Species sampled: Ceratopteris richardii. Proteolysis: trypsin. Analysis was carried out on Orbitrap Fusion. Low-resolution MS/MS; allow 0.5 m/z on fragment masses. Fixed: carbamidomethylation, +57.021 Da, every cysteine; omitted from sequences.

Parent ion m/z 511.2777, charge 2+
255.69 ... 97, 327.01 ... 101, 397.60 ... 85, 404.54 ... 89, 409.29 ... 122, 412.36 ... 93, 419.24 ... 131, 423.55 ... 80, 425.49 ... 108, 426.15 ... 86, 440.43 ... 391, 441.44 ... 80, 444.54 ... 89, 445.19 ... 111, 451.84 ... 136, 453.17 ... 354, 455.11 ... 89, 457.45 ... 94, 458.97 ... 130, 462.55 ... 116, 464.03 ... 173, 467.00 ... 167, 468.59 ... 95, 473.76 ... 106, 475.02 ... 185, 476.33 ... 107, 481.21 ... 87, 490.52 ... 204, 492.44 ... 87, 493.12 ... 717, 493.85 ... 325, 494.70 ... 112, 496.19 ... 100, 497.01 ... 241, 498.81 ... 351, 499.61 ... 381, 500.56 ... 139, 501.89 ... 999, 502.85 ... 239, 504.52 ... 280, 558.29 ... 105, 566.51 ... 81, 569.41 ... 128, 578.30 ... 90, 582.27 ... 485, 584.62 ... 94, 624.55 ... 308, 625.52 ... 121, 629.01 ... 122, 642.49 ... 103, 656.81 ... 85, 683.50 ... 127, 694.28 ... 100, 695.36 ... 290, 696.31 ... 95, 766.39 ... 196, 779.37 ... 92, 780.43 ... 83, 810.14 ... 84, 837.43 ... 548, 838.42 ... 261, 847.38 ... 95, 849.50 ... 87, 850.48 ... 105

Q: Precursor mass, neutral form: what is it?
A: A neutral mass of 1020.541 Da follows from (m/z − 1.00728) × 2.

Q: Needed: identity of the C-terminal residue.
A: R (arginine).

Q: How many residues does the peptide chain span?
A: It has 9 residues.

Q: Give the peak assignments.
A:
mz,ion
453.17,y3+
582.27,y4+
695.36,y5+
766.39,y6+
837.43,y7+
419.24,y7++
440.43,b5+
569.41,b6+
847.38,b8+
501.89,precursor-H2O++
441.44,b5+ isotope
696.31,y5+ isotope
838.42,y7+ isotope

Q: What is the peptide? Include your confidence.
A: ALAALEMFR
Confidence in the match: near certain, 99%
Also possible: none found

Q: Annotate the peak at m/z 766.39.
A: The peak at m/z 766.39 is y6+: the last 6 residues (ALEMFR), charge 1+.

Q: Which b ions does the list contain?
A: b5, b6 and b8.

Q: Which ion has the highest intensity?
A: m/z 501.89 = precursor-H2O++; the whole peptide after loss of water.